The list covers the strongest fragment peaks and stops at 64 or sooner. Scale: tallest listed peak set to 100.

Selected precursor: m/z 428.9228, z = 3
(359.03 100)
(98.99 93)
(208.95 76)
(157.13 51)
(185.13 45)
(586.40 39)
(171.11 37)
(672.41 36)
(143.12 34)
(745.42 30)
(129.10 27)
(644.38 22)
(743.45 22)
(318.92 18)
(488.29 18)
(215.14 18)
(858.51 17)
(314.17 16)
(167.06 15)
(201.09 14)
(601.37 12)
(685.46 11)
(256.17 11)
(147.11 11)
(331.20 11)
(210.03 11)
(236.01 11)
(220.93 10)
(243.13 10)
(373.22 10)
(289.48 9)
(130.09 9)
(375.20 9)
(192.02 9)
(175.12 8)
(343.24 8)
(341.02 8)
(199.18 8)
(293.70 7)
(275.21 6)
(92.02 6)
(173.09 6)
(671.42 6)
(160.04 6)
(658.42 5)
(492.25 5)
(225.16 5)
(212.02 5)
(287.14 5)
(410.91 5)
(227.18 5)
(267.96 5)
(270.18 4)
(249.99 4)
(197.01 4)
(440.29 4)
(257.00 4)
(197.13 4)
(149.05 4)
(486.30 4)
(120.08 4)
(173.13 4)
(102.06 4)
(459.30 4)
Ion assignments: y1 +K = 147.11, y3 +PS = 331.20, y4 +K = 459.30, y7 +GGA = 644.38, y8 +T = 745.42, y8(2+) = 373.22, y9 +L = 858.51, y10(2+) +I = 486.30, b2 +IA = 185.13, b3 +E = 314.17, y1-H2O = 129.10, y1-NH3 = 130.09, a2 = 157.13, TGGA internal = 287.14, imm(E) = 102.06
First choice: IAEILTGGAKPSK
Assignment confidence: 99%
Calculated monoisotopic mass: 1283.7449 Da | Explained intensity: 26% | Cleavages seen: 8 of 12 | Measured neutral mass: 1283.747 Da | Residues the ladder does not order: I1-A2, G7-A9, P11-S12

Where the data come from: Protease used: trypsin. Mass spectrometer used: Q Exactive.